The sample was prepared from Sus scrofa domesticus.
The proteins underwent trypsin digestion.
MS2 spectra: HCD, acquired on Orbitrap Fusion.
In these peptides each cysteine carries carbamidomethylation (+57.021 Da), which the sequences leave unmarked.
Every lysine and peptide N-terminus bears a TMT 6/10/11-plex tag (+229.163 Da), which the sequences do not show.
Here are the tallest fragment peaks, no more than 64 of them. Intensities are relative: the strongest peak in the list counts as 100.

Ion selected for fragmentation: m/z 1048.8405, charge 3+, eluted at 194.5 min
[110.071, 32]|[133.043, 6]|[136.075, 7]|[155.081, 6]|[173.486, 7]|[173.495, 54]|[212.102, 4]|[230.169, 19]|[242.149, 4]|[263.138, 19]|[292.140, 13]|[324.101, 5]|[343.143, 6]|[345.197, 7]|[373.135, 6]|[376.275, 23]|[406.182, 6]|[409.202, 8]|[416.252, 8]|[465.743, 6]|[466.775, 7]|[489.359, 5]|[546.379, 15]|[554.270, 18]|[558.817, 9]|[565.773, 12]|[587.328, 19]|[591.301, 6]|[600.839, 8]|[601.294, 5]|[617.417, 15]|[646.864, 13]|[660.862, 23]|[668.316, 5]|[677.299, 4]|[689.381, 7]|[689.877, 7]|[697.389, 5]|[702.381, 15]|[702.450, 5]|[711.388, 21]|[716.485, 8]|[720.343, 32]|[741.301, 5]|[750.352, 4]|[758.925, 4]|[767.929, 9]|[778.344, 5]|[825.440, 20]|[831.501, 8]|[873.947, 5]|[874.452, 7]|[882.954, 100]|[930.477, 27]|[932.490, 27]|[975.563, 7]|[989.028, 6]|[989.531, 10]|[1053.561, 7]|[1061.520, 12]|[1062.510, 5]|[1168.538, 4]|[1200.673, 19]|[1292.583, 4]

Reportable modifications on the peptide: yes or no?
Negative.

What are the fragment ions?
376.275  y1
489.359  y2
546.379  y3
617.417  y4
716.485  y5
975.563  y8
1200.673  y11
600.839  y11 2+
591.301  b3
720.343  b4
930.477  b6
1061.520  b7
1292.583  b9
242.149  internal-AGI
133.043  imm(C(cam))
136.075  imm(Y)
230.169  intact tag

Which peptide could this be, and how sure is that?
* MTEEPLMCAYCVTEPGAGSDVAGIK [0.99]